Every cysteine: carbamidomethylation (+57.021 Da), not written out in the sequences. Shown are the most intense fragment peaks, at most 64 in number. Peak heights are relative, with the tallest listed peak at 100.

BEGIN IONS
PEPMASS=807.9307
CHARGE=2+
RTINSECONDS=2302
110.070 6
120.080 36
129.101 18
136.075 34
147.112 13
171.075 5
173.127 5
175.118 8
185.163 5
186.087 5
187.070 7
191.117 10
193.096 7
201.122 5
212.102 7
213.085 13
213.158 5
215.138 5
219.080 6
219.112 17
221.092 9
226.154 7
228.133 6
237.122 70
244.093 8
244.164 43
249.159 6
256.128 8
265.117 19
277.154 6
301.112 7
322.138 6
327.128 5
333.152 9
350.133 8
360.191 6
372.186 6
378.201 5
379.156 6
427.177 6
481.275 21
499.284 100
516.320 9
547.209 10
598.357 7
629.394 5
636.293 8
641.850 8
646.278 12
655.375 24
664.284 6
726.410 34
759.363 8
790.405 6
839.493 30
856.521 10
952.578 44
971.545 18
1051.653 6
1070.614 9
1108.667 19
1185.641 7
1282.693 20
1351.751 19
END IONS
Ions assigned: 120.080 [F immonium], 129.101 [y1-H2O], 147.112 [y1], 186.087 [internal GGA], 191.117 [a2], 219.112 [b2], 228.133 [internal GGL], 327.128 [internal NPD], 333.152 [b3], 427.177 [internal PDVD], 499.284 [y6-NH3], 629.394 [y7], 641.850 [y14²⁺], 839.493 [y10-NH3], 856.521 [y10], 971.545 [y11], 1070.614 [y12], 1185.641 [y13], 1282.693 [y14]
Rank 1: FANPDVDGGLIGGAALK
Confidence in the match: high
Formula: C72H115N19O23 | Mass error: +3.4 ppm | Share of listed intensity explained: 37% | Bonds covered: 8 of 16 | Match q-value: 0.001 | Observed mass: 1613.847 Da | Order taken from the database: F1-A2, G8-L10, I11-L16

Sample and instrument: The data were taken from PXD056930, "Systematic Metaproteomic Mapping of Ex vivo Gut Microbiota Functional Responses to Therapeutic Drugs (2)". Conditions of this sample: organism: human gut metagenome; material: feces (ex vivo cultured gut microbiota). The enzyme used for digestion was trypsin. Acquired on Orbitrap Exploris 480 with HCD.